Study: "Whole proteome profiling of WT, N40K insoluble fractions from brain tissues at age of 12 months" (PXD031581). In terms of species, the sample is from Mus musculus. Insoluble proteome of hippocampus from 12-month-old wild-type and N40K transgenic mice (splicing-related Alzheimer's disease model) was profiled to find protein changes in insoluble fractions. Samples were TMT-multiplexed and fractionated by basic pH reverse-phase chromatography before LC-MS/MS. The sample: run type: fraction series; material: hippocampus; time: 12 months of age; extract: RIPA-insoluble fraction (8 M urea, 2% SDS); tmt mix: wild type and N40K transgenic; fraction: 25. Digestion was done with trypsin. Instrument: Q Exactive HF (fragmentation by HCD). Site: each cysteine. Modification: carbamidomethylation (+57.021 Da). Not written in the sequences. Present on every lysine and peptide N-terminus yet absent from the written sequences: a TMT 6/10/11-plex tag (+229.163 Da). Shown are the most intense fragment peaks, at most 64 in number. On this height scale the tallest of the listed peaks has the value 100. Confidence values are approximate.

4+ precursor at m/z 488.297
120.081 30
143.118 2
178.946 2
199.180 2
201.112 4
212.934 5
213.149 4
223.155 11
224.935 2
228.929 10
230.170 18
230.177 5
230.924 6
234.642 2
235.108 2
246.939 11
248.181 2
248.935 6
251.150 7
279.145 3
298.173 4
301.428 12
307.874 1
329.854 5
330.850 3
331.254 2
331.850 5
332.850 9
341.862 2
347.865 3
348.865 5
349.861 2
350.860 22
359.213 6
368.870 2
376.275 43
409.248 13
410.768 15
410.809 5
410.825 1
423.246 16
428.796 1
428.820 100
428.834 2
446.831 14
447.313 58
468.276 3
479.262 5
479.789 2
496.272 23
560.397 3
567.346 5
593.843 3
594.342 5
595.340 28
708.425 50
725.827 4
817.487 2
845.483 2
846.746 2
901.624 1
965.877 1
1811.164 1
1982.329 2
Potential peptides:
1. EHVIHIIDFGLAK [99%]
Monoisotopic mass: 1949.1504 Da
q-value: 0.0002
Precursor neutral mass: 1949.159 Da
Order not shown by the fragments: I7-D8, F9-G10
Annotated peaks: 120.081 = Imm-F, 223.155 = int(IH-CO), 230.170 = tag ion, 251.150 = int(IH), 298.173 = b3++, 359.213 = b1+, 376.275 = y1+, 423.246 = b5++, 447.313 = y2+, 468.276 = a2+, 479.262 = int(HIID), 479.789 = b6++, 496.272 = b2+, 560.397 = y3+, 567.346 = a3+, 593.843 = b8++, 595.340 = b3+, 708.425 = b4+, 817.487 = a5+, 845.483 = b5+